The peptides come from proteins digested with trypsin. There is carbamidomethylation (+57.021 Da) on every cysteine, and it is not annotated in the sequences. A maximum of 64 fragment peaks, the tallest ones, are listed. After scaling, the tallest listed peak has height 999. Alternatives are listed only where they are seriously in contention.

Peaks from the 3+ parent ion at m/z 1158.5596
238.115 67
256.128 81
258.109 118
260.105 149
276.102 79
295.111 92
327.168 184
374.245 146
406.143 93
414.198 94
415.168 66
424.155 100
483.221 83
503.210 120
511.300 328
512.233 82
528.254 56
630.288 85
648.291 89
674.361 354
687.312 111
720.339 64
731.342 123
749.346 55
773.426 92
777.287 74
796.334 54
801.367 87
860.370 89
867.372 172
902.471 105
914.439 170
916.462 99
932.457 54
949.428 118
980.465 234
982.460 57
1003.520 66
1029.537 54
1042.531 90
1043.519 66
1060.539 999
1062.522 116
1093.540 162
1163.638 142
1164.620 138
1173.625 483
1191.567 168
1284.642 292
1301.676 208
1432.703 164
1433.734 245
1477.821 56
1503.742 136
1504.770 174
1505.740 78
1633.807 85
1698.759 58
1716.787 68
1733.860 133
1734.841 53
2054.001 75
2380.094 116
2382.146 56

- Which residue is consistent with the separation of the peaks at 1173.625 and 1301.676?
  The observed gap, 128.051, agrees with the residue mass of glutamine (Q), 128.059.

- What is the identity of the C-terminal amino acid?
  The residue is lysine (K).

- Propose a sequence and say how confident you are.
  #1 LAMQEFM[Oxidation]ILPTGASSFTEAMQIGTEVYHNLK	95%

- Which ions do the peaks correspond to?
  256.128,internal-PTG
258.109,internal-QE
260.105,internal-MQ
295.111,internal-FM[Oxidation]
327.168,internal-PTGA
374.245,y3
406.143,internal-EFM[Oxidation]-H2O
414.198,internal-PTGAS
424.155,internal-EFM[Oxidation]
511.300,y4
528.254,internal-YHNL
674.361,y5
720.339,b6
773.426,y6
867.372,b7
902.471,y7
916.462,b8-CH4SO
932.457,y16-NH3²⁺
980.465,b8
1003.520,y8
1029.537,b9-CH4SO
1042.531,y9-H2O
1043.519,y9-NH3
1060.539,y9
1093.540,b9
1173.625,y10
1284.642,y11-NH3
1301.676,y11
1432.703,y12
1503.742,y13
1733.860,y15